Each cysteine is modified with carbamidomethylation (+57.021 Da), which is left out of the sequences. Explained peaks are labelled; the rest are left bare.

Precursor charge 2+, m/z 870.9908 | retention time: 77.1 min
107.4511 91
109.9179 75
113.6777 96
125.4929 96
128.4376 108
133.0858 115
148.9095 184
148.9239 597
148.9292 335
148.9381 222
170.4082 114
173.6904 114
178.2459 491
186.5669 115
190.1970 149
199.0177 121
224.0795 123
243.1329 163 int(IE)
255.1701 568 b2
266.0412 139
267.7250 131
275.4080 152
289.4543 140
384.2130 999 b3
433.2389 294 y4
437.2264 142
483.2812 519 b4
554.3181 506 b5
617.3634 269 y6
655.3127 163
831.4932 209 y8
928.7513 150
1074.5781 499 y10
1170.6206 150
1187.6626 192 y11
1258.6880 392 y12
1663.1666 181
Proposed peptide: [Formyl]-IIEVAINEITAITGQK
Match confidence: high, 90%
Formula: C77H133N19O26
Monoisotopic mass: 1739.9669 Da
Precursor mass error: +0.1 ppm
Explained intensity: 51%
Backbone bonds with an ion: 8 of 15
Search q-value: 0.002
Order taken from the database: I1-I2, N7-E8, I9-T10, A11-I12, T13-K16

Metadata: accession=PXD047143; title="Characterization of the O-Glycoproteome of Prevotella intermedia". The sample originates from Prevotella intermedia ATCC 25611 = DSM 20706. Sample details: strain: ATCC 25611. Protein cleavage by trypsin. Note that the instrument was Orbitrap Fusion Lumos.